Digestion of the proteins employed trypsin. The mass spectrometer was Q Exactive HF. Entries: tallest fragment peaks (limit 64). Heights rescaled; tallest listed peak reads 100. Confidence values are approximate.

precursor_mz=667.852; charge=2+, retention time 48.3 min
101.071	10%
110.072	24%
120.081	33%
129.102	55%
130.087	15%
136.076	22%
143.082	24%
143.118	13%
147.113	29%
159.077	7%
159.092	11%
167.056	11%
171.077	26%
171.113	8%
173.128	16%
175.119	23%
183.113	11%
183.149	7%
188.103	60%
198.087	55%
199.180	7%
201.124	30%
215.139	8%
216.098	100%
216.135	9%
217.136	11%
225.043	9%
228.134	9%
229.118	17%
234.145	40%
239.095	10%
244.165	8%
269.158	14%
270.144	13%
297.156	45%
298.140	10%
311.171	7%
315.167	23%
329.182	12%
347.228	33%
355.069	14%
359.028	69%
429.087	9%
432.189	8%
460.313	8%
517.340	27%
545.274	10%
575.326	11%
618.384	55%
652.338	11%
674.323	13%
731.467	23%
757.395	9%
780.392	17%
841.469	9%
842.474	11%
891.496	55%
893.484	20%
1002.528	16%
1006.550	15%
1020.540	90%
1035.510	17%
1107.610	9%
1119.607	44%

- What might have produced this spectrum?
  NTVEC[Carbamidomethyl]ITGIISK (99%)

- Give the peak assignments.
  129.102 y1-H2O
130.087 y1-NH3
143.118 internal GI-CO
147.113 y1
159.077 internal TG
171.113 internal GI
173.128 internal TV-CO
183.113 internal TV-H2O
188.103 a2
198.087 b2-H2O
201.124 internal TV
215.139 internal IT
216.098 b2
216.135 y2-H2O
229.118 internal VE
234.145 y2
297.156 b3-H2O
298.140 b3-NH3
315.167 b3
347.228 y3
432.189 internal C[Carbamidomethyl]ITG
460.313 y4
517.340 y5
618.384 y6
731.467 y7
891.496 y8
1002.528 y9-H2O
1020.540 y9
1119.607 y10
Probably co-isolated: INTLLQGYSGIR (2+), giving y1 175.119, b2 228.134, b3 329.182, y6 652.338, y8 893.484, y10 1107.610